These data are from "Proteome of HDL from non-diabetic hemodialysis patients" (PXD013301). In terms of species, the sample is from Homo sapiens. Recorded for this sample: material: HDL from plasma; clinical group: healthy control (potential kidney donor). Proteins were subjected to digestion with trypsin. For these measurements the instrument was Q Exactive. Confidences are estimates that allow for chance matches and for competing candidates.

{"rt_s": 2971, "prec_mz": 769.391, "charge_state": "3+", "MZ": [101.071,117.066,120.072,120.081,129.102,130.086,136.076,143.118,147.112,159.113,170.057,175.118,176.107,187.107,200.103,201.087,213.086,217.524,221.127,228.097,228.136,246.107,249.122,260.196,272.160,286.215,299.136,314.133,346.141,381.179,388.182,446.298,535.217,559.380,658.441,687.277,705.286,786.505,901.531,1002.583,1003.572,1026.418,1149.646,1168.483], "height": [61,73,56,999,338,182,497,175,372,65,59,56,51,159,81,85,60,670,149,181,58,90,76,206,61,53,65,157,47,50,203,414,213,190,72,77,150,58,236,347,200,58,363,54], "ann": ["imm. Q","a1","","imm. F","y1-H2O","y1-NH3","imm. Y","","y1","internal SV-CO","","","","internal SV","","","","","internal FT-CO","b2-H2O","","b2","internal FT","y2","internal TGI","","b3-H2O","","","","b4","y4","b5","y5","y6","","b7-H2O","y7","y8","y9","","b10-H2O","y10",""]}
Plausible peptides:
1. [+57.0215]-STAAM[+15.9949]STYTGIFTDQVLSVLK, 70%
2. other, 30%
Measured neutral mass: 2305.151 Da